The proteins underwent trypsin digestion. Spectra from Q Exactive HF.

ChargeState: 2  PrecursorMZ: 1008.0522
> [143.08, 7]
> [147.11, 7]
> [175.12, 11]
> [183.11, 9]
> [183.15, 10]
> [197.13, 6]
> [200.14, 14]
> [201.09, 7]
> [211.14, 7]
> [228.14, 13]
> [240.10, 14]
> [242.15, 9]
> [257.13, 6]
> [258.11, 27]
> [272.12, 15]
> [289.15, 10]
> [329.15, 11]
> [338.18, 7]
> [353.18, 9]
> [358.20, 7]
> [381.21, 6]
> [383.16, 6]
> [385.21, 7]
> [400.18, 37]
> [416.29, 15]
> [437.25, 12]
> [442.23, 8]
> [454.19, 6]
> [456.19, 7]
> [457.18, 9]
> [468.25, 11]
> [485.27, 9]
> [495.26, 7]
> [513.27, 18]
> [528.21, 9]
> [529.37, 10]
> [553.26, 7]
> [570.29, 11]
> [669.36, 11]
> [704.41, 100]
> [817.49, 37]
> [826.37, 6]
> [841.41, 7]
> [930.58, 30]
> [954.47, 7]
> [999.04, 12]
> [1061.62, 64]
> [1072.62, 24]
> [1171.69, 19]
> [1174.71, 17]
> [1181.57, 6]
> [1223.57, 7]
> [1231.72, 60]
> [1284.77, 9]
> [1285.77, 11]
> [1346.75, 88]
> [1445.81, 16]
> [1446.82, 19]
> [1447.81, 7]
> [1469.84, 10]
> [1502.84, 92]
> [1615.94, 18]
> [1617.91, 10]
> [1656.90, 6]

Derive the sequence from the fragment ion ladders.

For the precursor at m/z 1008.0522 in charge state 2+, the neutral mass is 2014.090 Da.

y series from the C-terminal end, starting value H2O + H+ (19.018):
y1 175.12: +156.10 = R
y2 338.18: +163.06 = Y
y3 437.25: +99.07 = V
y 704.41: +267.16 = a stretch that the mass alone does not identify
y 817.49: +113.08 = L/I
y 930.58: +113.09 = L/I
y 1061.62: +131.04 = M
y 1174.71: +113.09 = L/I
y 1231.72: +57.01 = G
y 1346.75: +115.03 = D
y 1445.81: +99.06 = V
y 1502.84: +57.03 = G
y 1615.94: +113.10 = L/I
How far from the last y ion to MH+? 399.16 = a stretch that the mass alone does not identify

b ions read from the N-terminal end; the starting point is a proton (1.007):
b2 143.08: +142.07 = a gap consistent with A + A
b3 272.12: +129.04 = E
b4 400.18: +128.06 = Q
b5 513.27: +113.09 = L/I
b6 570.29: +57.02 = G
b7 669.36: +99.07 = V
b9 841.41: +172.05 = maybe D + G; order not shown
b10 954.47: +113.06 = L/I

These steps get as far as <gap 142.07>EQLGVDGLMLL<gap 267.16>VYR, leaving the gaps open. L stands for leucine or isoleucine, which have the same mass.

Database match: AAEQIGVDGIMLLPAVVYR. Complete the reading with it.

AA weighs 142.074, for the gap of 142.07.
PAV weighs 267.158, for the gap of 267.16.
The whole peptide comes to 2014.092 Da, against 2014.090 measured.

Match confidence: 99%
Annotation: 143.08 b_2+ | 175.12 y_1+ | 183.15 int LP-CO | 201.09 int AE | 211.14 int LP | 240.10 int EQ-H2O | 242.15 int QI | 258.11 int EQ | 272.12 b_3+ | 329.15 int AEQ | 338.18 y_2+ | 383.16 b_4-NH3+ | 385.21 int IGVD | 400.18 b_4+ | 437.25 y_3+ | 442.23 int AEQI | 485.27 a_5+ | 495.26 b_5-H2O+ | 513.27 b_5+ | 553.26 b_6-NH3+ | 570.29 b_6+ | 669.36 b_7+ | 704.41 y_6+ | 817.49 y_7+ | 841.41 b_9+ | 930.58 y_8+ | 954.47 b_10+ | 999.04 prec-H2O++ | 1061.62 y_9+ | 1174.71 y_10+ | 1181.57 b_12-NH3+ | 1231.72 y_11+ | 1346.75 y_12+ | 1445.81 y_13+ | 1446.82 y_13+ iso1 | 1502.84 y_14+ | 1615.94 y_15+